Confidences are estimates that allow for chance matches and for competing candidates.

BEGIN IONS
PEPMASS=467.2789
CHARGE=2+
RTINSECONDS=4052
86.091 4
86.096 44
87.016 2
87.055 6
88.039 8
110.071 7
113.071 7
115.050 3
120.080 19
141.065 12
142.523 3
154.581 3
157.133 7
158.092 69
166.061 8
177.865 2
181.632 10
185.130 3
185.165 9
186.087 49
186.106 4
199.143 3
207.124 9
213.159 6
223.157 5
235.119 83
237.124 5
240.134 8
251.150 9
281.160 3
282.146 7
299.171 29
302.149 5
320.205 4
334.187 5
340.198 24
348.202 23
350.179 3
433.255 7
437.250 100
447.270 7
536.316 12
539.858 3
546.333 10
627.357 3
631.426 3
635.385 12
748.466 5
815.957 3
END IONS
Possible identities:
- NAIVVPHIA: near certain, 99%
Monoisotopic mass: 932.5444 Da
Cleavages seen: 5 of 8
Fragment ions: y3 +HIA (340.198), y4 +P (437.250), y5 +V (536.316), y6 +V (635.385), y7 +I (748.466), b2 +NA (186.087), b3 +I (299.171), y2-H2O (185.130), b3-H2O (281.160), b3-NH3 (282.146), a1 (87.055), a2 (158.092), internal IV-CO (185.165), internal VV (199.143), internal PH-CO (207.124), internal IV (213.159), internal HI-CO (223.157), internal PH (235.119), internal HI (251.150), internal VPH (334.187), internal PHI (348.202), internal VVPH (433.255), internal VPHI (447.270), imm L/I (86.096), imm H (110.071)

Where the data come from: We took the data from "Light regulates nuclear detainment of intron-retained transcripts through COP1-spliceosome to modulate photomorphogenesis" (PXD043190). The biological source of the sample is Arabidopsis thaliana. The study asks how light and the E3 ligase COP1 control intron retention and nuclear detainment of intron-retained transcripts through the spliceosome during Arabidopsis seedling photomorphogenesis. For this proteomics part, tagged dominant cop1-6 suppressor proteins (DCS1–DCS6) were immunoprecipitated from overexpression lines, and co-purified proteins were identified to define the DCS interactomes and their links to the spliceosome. The sample: genotype: DCS1 overexpression (YFP tag); treatment: immunoprecipitation bait DCS1 (YFP tag). The digesting enzyme was trypsin. The measurements used Orbitrap Fusion as the mass spectrometer and HCD for fragmentation.